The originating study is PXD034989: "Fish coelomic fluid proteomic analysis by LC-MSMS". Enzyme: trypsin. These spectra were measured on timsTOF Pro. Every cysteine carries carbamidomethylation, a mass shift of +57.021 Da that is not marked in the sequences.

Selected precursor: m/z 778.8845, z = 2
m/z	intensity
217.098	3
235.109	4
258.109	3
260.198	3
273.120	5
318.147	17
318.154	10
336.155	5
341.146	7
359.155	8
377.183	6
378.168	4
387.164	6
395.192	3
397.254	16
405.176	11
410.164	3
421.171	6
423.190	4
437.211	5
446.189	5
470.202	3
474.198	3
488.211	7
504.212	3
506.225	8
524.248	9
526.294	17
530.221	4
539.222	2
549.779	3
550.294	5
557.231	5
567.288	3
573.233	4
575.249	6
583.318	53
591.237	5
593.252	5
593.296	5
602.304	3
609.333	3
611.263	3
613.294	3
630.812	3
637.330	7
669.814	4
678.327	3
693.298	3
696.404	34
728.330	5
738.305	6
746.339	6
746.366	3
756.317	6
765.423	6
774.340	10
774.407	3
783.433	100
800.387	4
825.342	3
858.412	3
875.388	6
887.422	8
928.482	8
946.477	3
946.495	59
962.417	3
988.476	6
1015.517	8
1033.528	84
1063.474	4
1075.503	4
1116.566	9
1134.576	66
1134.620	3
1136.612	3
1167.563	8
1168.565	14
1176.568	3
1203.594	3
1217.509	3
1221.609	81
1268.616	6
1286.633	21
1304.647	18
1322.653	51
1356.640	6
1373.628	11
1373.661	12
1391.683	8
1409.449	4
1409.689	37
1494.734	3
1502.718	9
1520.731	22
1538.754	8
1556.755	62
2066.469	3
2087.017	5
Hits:
#1 FSTSTSYSLGEHLK: 0.99
Mods: none
Chemical formula: C69H105N17O24
Calculated monoisotopic mass: 1555.7518 Da
Backbone bonds with an ion: 12 of 13
Matched peaks: 217.098 (b2-H2O), 235.109 (b2), 260.198 (y2), 318.147 (b3-H2O), 336.155 (b3), 395.192 (a4), 397.254 (y3), 405.176 (b4-H2O), 423.190 (b4), 437.211 (int(LGEH)), 506.225 (b5-H2O), 526.294 (y4), 583.318 (y5), 593.252 (b6-H2O), 602.304 (y11-H2O²⁺), 611.263 (b6), 696.404 (y6), 756.317 (b7-H2O), 765.423 (y7-H2O), 783.433 (y7), 928.482 (y8-H2O), 946.495 (y8), 1015.517 (y9-H2O), 1033.528 (y9), 1116.566 (y10-H2O), 1134.576 (y10), 1203.594 (y11-H2O), 1221.609 (y11), 1304.647 (y12-H2O), 1322.653 (y12), 1391.683 (y13-H2O), 1409.689 (y13), 1556.755 (parent)